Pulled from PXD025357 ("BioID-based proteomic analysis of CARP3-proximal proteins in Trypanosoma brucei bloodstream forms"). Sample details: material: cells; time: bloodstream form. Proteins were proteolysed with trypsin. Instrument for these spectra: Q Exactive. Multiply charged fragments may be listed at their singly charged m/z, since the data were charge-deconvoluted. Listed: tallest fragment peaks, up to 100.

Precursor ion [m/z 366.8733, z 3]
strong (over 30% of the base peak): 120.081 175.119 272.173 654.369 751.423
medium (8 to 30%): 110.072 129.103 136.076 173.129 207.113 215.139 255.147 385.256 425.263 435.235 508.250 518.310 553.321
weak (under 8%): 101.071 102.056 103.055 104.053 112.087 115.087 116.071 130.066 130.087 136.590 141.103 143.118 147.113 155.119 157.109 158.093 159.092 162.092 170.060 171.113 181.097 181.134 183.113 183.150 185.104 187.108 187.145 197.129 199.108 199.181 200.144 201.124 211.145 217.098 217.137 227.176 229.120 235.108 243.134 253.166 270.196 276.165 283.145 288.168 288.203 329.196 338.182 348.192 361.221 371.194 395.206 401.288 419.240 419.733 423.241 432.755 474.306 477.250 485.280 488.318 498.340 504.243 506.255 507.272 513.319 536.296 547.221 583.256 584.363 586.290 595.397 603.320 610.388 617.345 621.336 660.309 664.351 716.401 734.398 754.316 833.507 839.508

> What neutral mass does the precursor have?
1097.598 Da, from (m/z − 1.00728) × 3.

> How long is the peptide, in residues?
Residues: 9.

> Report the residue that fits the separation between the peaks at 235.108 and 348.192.
A difference of 113.084 is observed; it matches leucine or isoleucine (L/I), residue mass 113.084.

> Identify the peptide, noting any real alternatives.
  FSLPTQHLR (confidence 99%)

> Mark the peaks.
{"Imm-Q": 101.07, "Imm-H": 110.07, "Imm-R-NH3": 112.09, "Imm-F": 120.08, "y1-H2O": 157.11, "y1-NH3": 158.09, "int. PT-CO": 171.11, "int. SL-CO": 173.13, "y1": 175.12, "int. PT-H2O": 181.10, "int. SL-H2O": 183.11, "int. LP-CO": 183.15, "int. PT": 199.11, "int. SL": 201.12, "a2": 207.11, "int. LP": 211.15, "b2-H2O": 217.10, "b2": 235.11, "y2": 288.20, "b3": 348.19, "y3": 425.26, "y7 2+": 432.76, "y4-NH3": 536.30, "y4": 553.32, "y5": 654.37, "y6-NH3": 734.40, "y6": 751.42}

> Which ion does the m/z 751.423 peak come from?
The ion y6 accounts for m/z 751.423: the last 6 residues (PTQHLR), charge 1+.